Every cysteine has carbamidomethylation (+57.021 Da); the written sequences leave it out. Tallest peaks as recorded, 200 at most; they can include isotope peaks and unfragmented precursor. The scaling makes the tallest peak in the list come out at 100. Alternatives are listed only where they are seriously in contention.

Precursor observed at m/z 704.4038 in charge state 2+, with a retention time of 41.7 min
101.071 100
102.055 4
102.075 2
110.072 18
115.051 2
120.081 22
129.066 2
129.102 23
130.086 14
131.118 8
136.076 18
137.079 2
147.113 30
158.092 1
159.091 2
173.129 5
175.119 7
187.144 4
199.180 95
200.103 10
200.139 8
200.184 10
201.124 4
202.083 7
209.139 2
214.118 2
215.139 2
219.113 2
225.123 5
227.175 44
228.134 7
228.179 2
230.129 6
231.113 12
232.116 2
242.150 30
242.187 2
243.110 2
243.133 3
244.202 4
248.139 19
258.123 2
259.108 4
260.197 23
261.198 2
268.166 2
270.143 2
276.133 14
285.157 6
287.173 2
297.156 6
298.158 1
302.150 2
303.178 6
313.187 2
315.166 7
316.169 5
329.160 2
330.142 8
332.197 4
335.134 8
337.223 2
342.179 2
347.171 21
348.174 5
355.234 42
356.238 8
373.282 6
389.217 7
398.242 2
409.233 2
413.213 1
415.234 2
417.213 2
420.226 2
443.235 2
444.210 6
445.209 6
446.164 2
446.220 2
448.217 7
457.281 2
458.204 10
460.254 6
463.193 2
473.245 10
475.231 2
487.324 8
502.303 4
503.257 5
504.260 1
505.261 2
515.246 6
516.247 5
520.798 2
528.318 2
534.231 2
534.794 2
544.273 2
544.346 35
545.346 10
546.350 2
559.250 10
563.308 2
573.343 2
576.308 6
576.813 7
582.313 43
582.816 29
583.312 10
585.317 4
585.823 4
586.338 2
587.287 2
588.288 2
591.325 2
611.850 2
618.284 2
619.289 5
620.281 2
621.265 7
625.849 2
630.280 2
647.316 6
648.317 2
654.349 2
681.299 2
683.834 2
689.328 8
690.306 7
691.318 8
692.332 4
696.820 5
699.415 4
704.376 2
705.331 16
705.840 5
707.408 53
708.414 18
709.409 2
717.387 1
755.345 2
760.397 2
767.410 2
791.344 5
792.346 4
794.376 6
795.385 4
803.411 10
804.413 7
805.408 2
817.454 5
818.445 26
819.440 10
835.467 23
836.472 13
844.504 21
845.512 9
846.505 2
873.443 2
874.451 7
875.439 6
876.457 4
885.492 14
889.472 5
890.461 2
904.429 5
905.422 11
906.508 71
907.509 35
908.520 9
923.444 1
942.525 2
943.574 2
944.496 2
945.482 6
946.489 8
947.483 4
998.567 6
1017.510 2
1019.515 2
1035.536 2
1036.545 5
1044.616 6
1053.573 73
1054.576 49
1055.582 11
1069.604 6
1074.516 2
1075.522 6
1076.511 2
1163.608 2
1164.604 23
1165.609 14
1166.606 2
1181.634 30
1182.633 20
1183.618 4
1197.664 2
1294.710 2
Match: LLQFAQYGNILK
Assignment confidence: 0.99
Could also be: n/a
Formula: C67H106N16O17
Theoretical neutral mass: 1406.7922 Da
Precursor mass error: +0.6 ppm
Explained intensity: 64%
Bond coverage: 11 of 11
Source protein: Nucleoporin NUP35 (NUP35, Q8NFH5)
Location: 190-201
Species: Homo sapiens
Observed mass: 1406.793 Da
Order not fixed by the main ion series: none
Peaks accounted for:
imm(Q): 101.071
imm(Q) isotope: 102.075
imm(F): 120.081
y1-H2O: 129.102
y1-NH3: 130.086
imm(Y): 136.076
imm(Y) isotope: 137.079
y1: 147.113
a2: 199.180
int AQ: 200.103
int NI-CO: 200.139
a2 isotope: 200.184
int FA: 219.113
b2: 227.175
int NI: 228.134
b2 isotope: 228.179
int LQ: 242.150
y2-H2O: 242.187
int QF-CO: 248.139
y2: 260.197
y2 isotope: 261.198
int QF: 276.133
int GNI: 285.157
int YGN: 335.134
b3-H2O: 337.223
int QFA: 347.171
int QFA isotope: 348.174
b3: 355.234
b3 isotope: 356.238
y3: 373.282
int LQF: 389.217
int GNIL: 398.242
int YGNI: 448.217
int LQFA: 460.254
int QYGN: 463.193
int QFAQ: 475.231
y4: 487.324
b4: 502.303
y5: 544.346
a5: 545.346
a5 isotope: 546.350
b5: 573.343
y10++: 591.325
y6: 707.408
y6 isotope: 708.414
y7-NH3: 818.445
y7: 835.467
y7 isotope: 836.472
y8-NH3: 889.472
y8: 906.508
y8 isotope: 907.509
y8 2nd isotope: 908.520
b9-H2O: 1017.510
y9-NH3: 1036.545
y9: 1053.573
y9 isotope: 1054.576
y9 2nd isotope: 1055.582
y10-NH3: 1164.604
y10-NH3 isotope: 1165.609
y10-NH3 2nd isotope: 1166.606
y10: 1181.634
y10 isotope: 1182.633
y11: 1294.710

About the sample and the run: Material from Homo sapiens was analysed. Cells lysed in 8 M urea, 50 mM NH4HCO3 and 5 mM IAA; sequential Lys-C/trypsin in-solution digestion; C18 Sep-Pak cleanup; 24 fractions; LC-MS/MS on Q Exactive; Mascot search against Swiss-Prot. Experimental condition: run type: fraction series; strain: Hep3B; material: cells; health: hepatocellular carcinoma; method: Q Exactive, data-dependent LC-MS/MS; fraction: fraction 20. Fragmentation method: HCD.